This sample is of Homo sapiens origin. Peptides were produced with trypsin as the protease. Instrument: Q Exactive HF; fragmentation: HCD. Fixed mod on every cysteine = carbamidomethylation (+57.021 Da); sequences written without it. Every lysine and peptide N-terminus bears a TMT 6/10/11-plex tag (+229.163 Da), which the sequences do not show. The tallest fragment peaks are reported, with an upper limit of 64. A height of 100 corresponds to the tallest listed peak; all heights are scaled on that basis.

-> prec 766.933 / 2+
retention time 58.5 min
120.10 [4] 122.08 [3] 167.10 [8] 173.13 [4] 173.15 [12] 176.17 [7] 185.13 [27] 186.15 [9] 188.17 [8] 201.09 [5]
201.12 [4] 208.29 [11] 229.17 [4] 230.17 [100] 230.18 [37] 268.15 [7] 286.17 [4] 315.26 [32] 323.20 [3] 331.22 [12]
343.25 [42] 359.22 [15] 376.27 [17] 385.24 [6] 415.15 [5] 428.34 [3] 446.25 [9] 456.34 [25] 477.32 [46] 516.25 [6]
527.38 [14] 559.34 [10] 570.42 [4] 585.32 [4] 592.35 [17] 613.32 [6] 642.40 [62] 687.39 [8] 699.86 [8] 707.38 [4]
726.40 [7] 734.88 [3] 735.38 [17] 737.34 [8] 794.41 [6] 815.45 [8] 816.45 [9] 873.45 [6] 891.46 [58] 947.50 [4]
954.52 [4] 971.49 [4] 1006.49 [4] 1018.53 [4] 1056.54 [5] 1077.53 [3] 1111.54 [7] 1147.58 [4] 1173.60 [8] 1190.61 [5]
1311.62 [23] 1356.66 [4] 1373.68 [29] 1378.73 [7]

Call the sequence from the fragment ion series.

The precursor has m/z 766.933 and charge 2+, which gives a neutral mass of 1531.851 Da.

y series, C-terminal residue first, counted from water plus a proton (19.018):
y1 376.27: +357.25 = K(+229.16)
y2 477.32: +101.05 = T
y3 592.35: +115.03 = D
y4 707.38: +115.03 = D
y5 794.41: +87.03 = S
y6 891.46: +97.05 = P
y7 1006.49: +115.03 = D
y8 1077.53: +71.04 = A
y9 1190.61: +113.08 = L/I
Whole peptide (MH+) minus the last y ion: 342.25 = L/I with the terminal +229.16

We read the b series from the N-terminus, starting from a proton (1.007):
b1 343.25: +342.24 = L/I with the terminal +229.16
b2 456.34: +113.09 = L/I
b3 527.38: +71.04 = A
b4 642.40: +115.02 = D
b ion 1056.54: +414.14 = an unresolved gap
MH+ minus water minus the last b ion: 458.31 = possibly K(+229.16) + T

So the match is ILADPSDDTK, and its mass works out to 1531.850 Da. The mass differences alone cannot distinguish L from I.

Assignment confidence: 99%
Explained peaks:
185.13  internal LA
230.17  tag ion
315.26  a1
343.25  b1
376.27  y1
415.15  internal DPSD
428.34  a2
456.34  b2
477.32  y2
527.38  b3
592.35  y3
642.40  b4
707.38  y4
794.41  y5
873.45  y6-H2O
891.46  y6
1006.49  y7
1056.54  b8
1077.53  y8
1190.61  y9